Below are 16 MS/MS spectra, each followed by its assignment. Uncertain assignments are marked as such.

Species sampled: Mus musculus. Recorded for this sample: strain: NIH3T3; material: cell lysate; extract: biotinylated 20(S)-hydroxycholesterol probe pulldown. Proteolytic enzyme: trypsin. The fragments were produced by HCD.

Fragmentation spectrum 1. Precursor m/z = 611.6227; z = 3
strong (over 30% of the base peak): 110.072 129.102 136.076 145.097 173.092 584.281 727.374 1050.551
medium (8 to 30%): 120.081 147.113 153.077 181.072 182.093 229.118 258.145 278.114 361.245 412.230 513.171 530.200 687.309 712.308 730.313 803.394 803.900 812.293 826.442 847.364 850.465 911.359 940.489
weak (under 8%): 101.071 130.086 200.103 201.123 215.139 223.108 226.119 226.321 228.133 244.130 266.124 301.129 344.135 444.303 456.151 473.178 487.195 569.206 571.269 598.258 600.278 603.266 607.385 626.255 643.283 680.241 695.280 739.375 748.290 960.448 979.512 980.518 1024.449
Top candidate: [Carbamyl]-HYEGLSYNVDSLHQK
How sure: 90%
Chemical formula: C80H117N23O27
Precursor error: -1.4 ppm
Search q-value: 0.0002
Explained peaks: y1 147.113 | y3 412.230 | y6 727.374 | y7 826.442 | y8 940.489 | b1 181.072 | b2 344.135 | b3 473.178 | b4 530.200 | b5 643.283 | b6 730.313 | y1-H2O 129.102 | y1-NH3 130.086 | y2-NH3 258.145 | b6-H2O 712.308 | a1 153.077 | immonium Q 101.071 | immonium H 110.072 | immonium Y 136.076

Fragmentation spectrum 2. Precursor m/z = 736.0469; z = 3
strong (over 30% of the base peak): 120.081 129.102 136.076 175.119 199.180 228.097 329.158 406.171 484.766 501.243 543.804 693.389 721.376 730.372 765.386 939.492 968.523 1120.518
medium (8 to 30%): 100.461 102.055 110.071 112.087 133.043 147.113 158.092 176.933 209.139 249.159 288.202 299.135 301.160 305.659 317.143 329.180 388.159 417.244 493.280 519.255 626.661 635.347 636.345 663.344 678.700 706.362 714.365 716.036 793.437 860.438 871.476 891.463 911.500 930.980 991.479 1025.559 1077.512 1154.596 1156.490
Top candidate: [Carbamyl]-ERPPIEPEETPPRPSLYR
How sure: 30%
Explained peaks: y1 175.119 | y5 635.347 | y8++ 493.280 | y9++ 543.804 | y12++ 721.376 | y16++ 939.492 | y16+++ 626.661 | b2 329.158 | b5 636.345 | b6 765.386 | b8 991.479 | b9 1120.518 | y1-NH3 158.092 | y7-NH3 871.476 | y8-NH3 968.523 | y8-NH3++ 484.766 | y16-NH3++ 930.980 | a2 301.160 | prec-NH3+++ 730.372 | immonium E 102.055 | immonium R-NH3 112.087 | immonium Y 136.076

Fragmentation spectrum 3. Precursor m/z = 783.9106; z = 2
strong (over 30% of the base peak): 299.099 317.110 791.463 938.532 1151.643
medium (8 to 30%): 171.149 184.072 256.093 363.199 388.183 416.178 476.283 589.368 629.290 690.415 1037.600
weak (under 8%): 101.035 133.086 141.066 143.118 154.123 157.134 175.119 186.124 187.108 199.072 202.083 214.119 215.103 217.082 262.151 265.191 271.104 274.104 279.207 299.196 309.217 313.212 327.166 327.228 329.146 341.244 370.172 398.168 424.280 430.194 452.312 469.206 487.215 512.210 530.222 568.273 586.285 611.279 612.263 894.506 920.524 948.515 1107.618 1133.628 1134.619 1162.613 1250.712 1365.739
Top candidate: [Carbamyl]-GTDVNVFTTILTSR
How sure: 75%
Explained peaks: y1 175.119 | y2 262.151 | y3 363.199 | y4 476.283 | y5 589.368 | y6 690.415 | y7 791.463 | y8 938.532 | y9 1037.600 | y10 1151.643 | y11 1250.712 | y12 1365.739 | b1 101.035 | b2 202.083 | b3 317.110 | b4 416.178 | b5 530.222 | b6 629.290 | y8-H2O 920.524 | y10-H2O 1133.628 | y10-NH3 1134.619 | b2-H2O 184.072 | b3-H2O 299.099 | b4-H2O 398.168 | b5-H2O 512.210 | b6-H2O 611.279 | b6-NH3 612.263 | a4 388.183 | int(VN-CO) 186.124 | int(DV-CO) 187.108 | int(TD-H2O) 199.072 | int(VN) 214.119 | int(DV) 215.103 | int(TD) 217.082 | int(DVN) 329.146 | int(TDVN) 430.194

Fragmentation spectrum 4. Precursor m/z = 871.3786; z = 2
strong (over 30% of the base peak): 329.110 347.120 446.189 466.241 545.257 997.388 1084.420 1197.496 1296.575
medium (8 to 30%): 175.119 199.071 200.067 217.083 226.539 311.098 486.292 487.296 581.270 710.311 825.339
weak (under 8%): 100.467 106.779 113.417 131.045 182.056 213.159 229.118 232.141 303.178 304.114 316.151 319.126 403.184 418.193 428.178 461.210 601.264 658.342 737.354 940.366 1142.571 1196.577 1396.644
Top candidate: [Carbamyl]-SSEVVLSGDDEDYQR
How sure: 90%
Chemical formula: C70H108N20O32
Precursor error: -0.7 ppm
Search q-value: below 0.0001
Explained peaks: y1 175.119 | y2 303.178 | y3 466.241 | y4 581.270 | y5 710.311 | y6 825.339 | y7 940.366 | y8 997.388 | y9 1084.420 | y10 1197.496 | y11 1296.575 | b1 131.045 | b3 347.120 | b4 446.189 | b5 545.257 | b6 658.342 | b2-H2O 200.067 | b3-H2O 329.110 | b4-H2O 428.178 | a3 319.126 | a4 418.193 | int(SE-H2O) 199.071 | int(VL) 213.159 | int(SE) 217.083 | int(EV) 229.118 | int(SEV) 316.151

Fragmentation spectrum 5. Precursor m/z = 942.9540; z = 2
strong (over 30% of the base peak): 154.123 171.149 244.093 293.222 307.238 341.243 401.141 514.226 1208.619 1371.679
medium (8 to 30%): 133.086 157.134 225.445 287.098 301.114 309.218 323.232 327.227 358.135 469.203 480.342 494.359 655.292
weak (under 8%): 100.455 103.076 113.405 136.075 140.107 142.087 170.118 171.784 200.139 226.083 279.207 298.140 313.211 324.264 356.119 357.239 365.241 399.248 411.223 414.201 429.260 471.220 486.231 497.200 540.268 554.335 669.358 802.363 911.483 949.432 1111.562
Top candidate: [Carbamyl]-GGENIYPAELEDFFLK
How sure: 70%
Explained peaks: y4 554.335 | y5 669.358 | y7 911.483 | y9 1111.562 | y10 1208.619 | y11 1371.679 | b3 287.098 | b4 401.141 | b5 514.226 | b5-NH3 497.200 | a5 486.231 | int(PAE) 298.140 | int(GEN) 301.114 | int(PAEL) 411.223 | int(GENI) 414.201 | int(PAELE) 540.268 | int(PAELED) 655.292 | immonium Y 136.075

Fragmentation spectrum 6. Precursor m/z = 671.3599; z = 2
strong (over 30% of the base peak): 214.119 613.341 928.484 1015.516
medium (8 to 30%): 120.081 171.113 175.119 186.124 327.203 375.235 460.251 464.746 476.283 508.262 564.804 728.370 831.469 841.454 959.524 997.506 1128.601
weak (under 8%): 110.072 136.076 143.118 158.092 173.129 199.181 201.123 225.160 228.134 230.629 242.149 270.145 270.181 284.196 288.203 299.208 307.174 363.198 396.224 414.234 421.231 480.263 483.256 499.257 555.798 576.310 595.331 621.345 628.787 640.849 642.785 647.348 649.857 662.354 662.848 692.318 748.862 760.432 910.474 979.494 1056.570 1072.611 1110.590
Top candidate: [Carbamyl]-GLLSSLDHTSIR
How sure: 90%
Chemical formula: C56H96N18O20
Precursor error: +0.3 ppm
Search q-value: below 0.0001
Explained peaks: y1 175.119 | y2 288.203 | y3 375.235 | y4 476.283 | y5 613.341 | y6 728.370 | y7 841.454 | y7++ 421.231 | y8 928.484 | y8++ 464.746 | y9 1015.516 | y9++ 508.262 | y10 1128.601 | y10++ 564.804 | y11++ 621.345 | b2 214.119 | b3 327.203 | b4 414.234 | y1-NH3 158.092 | y5-H2O 595.331 | y8-H2O 910.474 | y9-H2O 997.506 | y9-H2O++ 499.257 | y10-H2O 1110.590 | y10-H2O++ 555.798 | b4-H2O 396.224 | b5-H2O 483.256 | a2 186.124 | a3 299.208 | prec-H2O++ 662.354 | prec-NH3++ 662.848 | int(LS-CO) 173.129 | int(LS) 201.123 | immonium H 110.072

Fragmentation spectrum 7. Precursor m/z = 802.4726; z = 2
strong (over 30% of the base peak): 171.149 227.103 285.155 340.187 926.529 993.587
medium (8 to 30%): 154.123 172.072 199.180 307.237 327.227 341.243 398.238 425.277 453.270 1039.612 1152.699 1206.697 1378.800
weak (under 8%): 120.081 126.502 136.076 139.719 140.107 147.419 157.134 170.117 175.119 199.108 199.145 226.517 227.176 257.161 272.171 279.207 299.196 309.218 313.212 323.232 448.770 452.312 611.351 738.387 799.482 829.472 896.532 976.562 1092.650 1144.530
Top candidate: [Carbamyl]-GALINVPPPFLGLPR
How sure: 85%
Chemical formula: C76H122N20O18
Precursor error: +3.8 ppm
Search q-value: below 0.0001
Explained peaks: y1 175.119 | y2 272.171 | y7 799.482 | y8 896.532 | y8++ 448.770 | y9 993.587 | y10 1092.650 | y11 1206.697 | b2 172.072 | b3 285.155 | b4 398.238 | b6 611.351 | y9-NH3 976.562 | a3 257.161 | immonium F 120.081

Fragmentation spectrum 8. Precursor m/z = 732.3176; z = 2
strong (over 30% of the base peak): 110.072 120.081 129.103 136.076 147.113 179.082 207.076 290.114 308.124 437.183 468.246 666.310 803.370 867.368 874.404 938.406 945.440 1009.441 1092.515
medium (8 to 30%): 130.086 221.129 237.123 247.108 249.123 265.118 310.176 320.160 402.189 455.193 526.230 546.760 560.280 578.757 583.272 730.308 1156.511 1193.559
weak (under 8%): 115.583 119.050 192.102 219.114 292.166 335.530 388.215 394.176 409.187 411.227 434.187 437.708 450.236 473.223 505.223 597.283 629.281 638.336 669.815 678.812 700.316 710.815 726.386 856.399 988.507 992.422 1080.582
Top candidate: [Carbamyl]-YTFAAHM[Oxidation]DGTYK
How sure: 90%
Chemical formula: C65H90N16O21S
Precursor error: +1.3 ppm
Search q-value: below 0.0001
Explained peaks: y1 147.113 | y2 310.176 | y3 411.227 | y4 468.246 | y5 583.272 | y6 730.308 | y7 867.368 | y7++ 434.187 | y8 938.406 | y9 1009.441 | y9++ 505.223 | y10 1156.511 | y10++ 578.757 | y11++ 629.281 | b1 207.076 | b2 308.124 | b3 455.193 | b4 526.230 | y1-H2O 129.103 | y1-NH3 130.086 | y2-H2O 292.166 | y4-H2O 450.236 | y6-CH4SO 666.310 | y7-CH4SO 803.370 | y7-CH4SO++ 402.189 | y8-CH4SO 874.404 | y9-CH4SO 945.440 | y9-NH3 992.422 | y9-CH4SO++ 473.223 | y10-CH4SO 1092.515 | y10-CH4SO++ 546.760 | y11-CH4SO 1193.559 | y11-CH4SO++ 597.283 | b2-H2O 290.114 | b3-H2O 437.183 | a1 179.082 | prec-CH4SO++ 700.316 | int(FA) 219.114 | int(TF-CO) 221.129 | int(TY-CO) 237.123 | int(TY-H2O) 247.108 | int(TF) 249.123 | int(TY) 265.118 | int(TFA) 320.160 | immonium H 110.072 | immonium F 120.081 | immonium Y 136.076

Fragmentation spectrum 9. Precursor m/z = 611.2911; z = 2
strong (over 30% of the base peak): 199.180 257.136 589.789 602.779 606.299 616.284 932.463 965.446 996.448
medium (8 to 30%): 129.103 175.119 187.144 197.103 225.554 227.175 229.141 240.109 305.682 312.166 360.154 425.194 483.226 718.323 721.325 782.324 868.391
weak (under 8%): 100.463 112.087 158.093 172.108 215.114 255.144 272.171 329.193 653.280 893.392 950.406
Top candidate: [Carbamyl]-GRPFDYNGPR
How sure: 90%
Chemical formula: C53H76N18O16
Precursor error: -0.8 ppm
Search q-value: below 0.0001
Explained peaks: y1 175.119 | y2 272.171 | y3 329.193 | y5 606.299 | y6 721.325 | y7 868.391 | y8 965.446 | y8++ 483.226 | b2 257.136 | b5 616.284 | b7 893.392 | b8 950.406 | y1-NH3 158.093 | y2-NH3 255.144 | y3-NH3 312.166 | b2-NH3 240.109 | a2 229.141 | prec-NH3++ 602.779 | int(PFD) 360.154 | immonium R-NH3 112.087

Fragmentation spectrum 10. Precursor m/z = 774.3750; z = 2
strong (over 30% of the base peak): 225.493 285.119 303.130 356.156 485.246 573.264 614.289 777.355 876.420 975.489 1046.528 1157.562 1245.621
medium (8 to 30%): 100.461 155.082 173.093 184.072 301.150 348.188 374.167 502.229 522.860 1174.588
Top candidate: [Carbamyl]-SATAQAVVYEHGSGK
How sure: 90%
Chemical formula: C65H102N20O24
Precursor error: -1.4 ppm
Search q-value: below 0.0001
Explained peaks: y4 348.188 | y5 485.246 | y6 614.289 | y7 777.355 | y8 876.420 | y9 975.489 | y10 1046.528 | y11 1174.588 | y12 1245.621 | b3 303.130 | b4 374.167 | b5 502.229 | b6 573.264 | y11-NH3 1157.562 | b2-H2O 184.072 | b3-H2O 285.119 | b4-H2O 356.156 | int(AT-H2O) 155.082 | int(AT) 173.093 | int(TAQ) 301.150

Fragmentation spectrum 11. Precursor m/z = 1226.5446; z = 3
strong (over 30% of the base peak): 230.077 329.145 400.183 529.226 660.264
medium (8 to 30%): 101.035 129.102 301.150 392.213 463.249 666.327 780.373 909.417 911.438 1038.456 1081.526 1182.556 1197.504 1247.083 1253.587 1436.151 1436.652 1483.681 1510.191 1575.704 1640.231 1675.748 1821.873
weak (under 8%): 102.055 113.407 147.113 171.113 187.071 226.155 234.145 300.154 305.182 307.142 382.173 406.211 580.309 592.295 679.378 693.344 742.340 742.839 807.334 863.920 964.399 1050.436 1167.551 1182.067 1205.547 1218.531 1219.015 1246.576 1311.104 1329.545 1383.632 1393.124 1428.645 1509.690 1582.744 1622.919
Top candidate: [Carbamyl]-GEVAEMFSYEESNPKDPAAVTESKEESTEASASK
How sure: 90%
Chemical formula: C153H237N39O64S
Precursor error: -2.5 ppm
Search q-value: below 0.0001
Explained peaks: y1 147.113 | y2 234.145 | y3 305.182 | y4 392.213 | y5 463.249 | y6 592.295 | y7 693.344 | y8 780.373 | y9 909.417 | y10 1038.456 | y12 1253.587 | y14 1483.681 | y14++ 742.340 | y15 1582.744 | y18 1821.873 | y18++ 911.438 | y21++ 1081.526 | y23++ 1182.067 | y24++ 1246.576 | y25++ 1311.104 | y27++ 1436.151 | y28++ 1509.690 | b1 101.035 | b2 230.077 | b3 329.145 | b4 400.183 | b5 529.226 | b6 660.264 | b7 807.334 | y1-H2O 129.102 | y26-H2O++ 1383.632 | b4-H2O 382.173 | a3 301.150 | int(VA) 171.113 | int(PK) 226.155 | int(EVA) 300.154 | int(PKDPAA) 580.309 | immonium E 102.055 | y14++ iso1 742.839 | y24++ iso1 1247.083 | y27++ iso1 1436.652

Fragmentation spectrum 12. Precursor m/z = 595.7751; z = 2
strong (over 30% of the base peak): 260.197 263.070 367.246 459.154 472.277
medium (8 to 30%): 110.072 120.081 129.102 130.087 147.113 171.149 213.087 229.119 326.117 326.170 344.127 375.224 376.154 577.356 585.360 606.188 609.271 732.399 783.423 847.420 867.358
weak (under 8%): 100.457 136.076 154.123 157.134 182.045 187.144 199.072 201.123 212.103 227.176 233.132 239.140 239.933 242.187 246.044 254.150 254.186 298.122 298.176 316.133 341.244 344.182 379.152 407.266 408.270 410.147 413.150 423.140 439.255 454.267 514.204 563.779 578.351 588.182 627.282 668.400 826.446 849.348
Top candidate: C[Pyro-carbamidomethyl]SLDM[Oxidation]IPDLK
How sure: 70%
Explained peaks: y1 147.113 | y2 260.197 | y3 375.224 | y4 472.277 | y5 585.360 | y6 732.399 | y7 847.420 | b3 344.127 | b4 459.154 | b5 606.188 | y1-H2O 129.102 | y1-NH3 130.087 | y2-H2O 242.187 | y4-H2O 454.267 | y6-CH4SO 668.400 | y7-CH4SO 783.423 | b3-H2O 326.117 | b5-H2O 588.182 | b8-CH4SO 867.358 | a3 316.133 | prec-CH4SO++ 563.779 | int(SL) 201.123 | int(PD) 213.087 | int(LD) 229.119 | int(DM[Oxidation]) 263.070 | int(IPD) 326.170 | int(LDM[Oxidation]) 376.154 | int(IPDL) 439.255

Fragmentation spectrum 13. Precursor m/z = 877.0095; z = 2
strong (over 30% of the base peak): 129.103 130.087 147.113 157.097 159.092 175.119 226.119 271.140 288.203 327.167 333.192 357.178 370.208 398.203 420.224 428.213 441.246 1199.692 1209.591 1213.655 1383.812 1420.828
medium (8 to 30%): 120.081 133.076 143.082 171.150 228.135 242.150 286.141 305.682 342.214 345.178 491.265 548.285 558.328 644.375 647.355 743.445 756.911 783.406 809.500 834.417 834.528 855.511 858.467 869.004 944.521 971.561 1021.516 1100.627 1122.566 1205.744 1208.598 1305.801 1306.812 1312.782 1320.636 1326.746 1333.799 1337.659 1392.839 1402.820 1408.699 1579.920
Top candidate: [Carbamyl]-LNVAIVRPSIVGASWK
How sure: 90%
Chemical formula: C80H133N23O21
Precursor error: -0.1 ppm
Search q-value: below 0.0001
Explained peaks: y1 147.113 | y2 333.192 | y3 420.224 | y4 491.265 | y5 548.285 | y6 647.355 | y9 944.521 | y10 1100.627 | y11 1199.692 | y12 1312.782 | y13 1383.812 | b1 157.097 | b2 271.140 | b3 370.208 | b4 441.246 | b7 809.500 | b11 1205.744 | b13 1333.799 | b14 1420.828 | y1-NH3 130.087 | b14-H2O 1402.820 | a1 129.103 | a3 342.214 | a13 1305.801 | a14 1392.839 | int(VGA) 228.135 | immonium W 159.092

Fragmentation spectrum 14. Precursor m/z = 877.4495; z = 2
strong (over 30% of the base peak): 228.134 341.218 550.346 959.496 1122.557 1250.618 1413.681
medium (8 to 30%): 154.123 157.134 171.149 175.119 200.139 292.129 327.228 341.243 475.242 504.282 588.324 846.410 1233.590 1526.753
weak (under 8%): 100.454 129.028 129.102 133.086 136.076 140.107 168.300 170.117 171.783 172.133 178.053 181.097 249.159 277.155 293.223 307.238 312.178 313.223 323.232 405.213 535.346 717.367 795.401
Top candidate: [Carbamyl]-AIIYQYIEEIYHR
How sure: 85%
Chemical formula: C82H120N20O23
Precursor error: +0.5 ppm
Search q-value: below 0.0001
Explained peaks: y1 175.119 | y2 312.178 | y3 475.242 | y4 588.324 | y5 717.367 | y6 846.410 | y7 959.496 | y8 1122.557 | y9 1250.618 | y10 1413.681 | y11 1526.753 | b2 228.134 | b3 341.218 | b4 504.282 | b6 795.401 | y9-NH3 1233.590 | a2 200.139 | a3 313.223 | int(IY-CO) 249.159 | int(IY) 277.155 | int(YQ) 292.129 | int(IYQ) 405.213 | immonium Y 136.076

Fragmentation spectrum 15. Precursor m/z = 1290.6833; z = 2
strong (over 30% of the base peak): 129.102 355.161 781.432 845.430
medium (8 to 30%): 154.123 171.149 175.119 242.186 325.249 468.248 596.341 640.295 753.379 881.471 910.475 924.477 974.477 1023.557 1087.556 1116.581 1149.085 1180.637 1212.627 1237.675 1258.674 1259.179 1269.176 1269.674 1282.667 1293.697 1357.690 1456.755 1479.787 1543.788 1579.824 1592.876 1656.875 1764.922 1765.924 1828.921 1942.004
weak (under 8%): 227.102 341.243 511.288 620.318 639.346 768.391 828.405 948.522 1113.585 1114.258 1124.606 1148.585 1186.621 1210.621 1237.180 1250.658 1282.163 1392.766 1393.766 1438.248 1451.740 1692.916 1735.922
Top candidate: [Carbamyl]-LKPEQLGDISVGNVLEPGAGAVM[Oxidation]AR
How sure: 85%
Chemical formula: C110H186N32O37S
Precursor error: +5.5 ppm
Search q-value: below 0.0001
Explained peaks: y1 175.119 | y6 620.318 | y9 845.430 | y10 974.477 | y11 1087.556 | y12 1186.621 | y14 1357.690 | y15 1456.755 | y16 1543.788 | y17 1656.875 | y19 1828.921 | y20 1942.004 | y23++ 1148.585 | y24++ 1212.627 | b4 511.288 | b5 639.346 | b8 924.477 | b16 1735.922 | y9-CH4SO 781.432 | y9-NH3 828.405 | y10-CH4SO 910.475 | y11-CH4SO 1023.557 | y13-H2O 1282.667 | y14-CH4SO 1293.697 | y15-CH4SO 1392.766 | y16-CH4SO 1479.787 | y17-CH4SO 1592.876 | y19-CH4SO 1764.922 | y23-CH4SO++ 1116.581 | y24-CH4SO++ 1180.637 | a1 129.102 | prec-CH4SO++ 1258.674 | prec-NH3++ 1282.163 | int(PE) 227.102 | int(PEQ) 355.161 | int(PEQL) 468.248 | int(PEQLGD) 640.295 | y23++ iso1 1149.085 | prec-CH4SO++ iso1 1259.179 | y15-CH4SO iso1 1393.766 | y19-CH4SO iso1 1765.924

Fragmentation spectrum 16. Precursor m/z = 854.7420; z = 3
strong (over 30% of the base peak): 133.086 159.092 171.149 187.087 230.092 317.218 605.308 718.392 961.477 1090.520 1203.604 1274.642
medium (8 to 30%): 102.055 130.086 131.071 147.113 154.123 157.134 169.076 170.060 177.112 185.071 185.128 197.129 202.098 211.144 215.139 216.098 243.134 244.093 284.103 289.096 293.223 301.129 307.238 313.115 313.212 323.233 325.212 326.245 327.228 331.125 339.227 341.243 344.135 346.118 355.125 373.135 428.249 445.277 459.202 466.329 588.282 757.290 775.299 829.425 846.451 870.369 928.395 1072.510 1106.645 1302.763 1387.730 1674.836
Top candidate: none found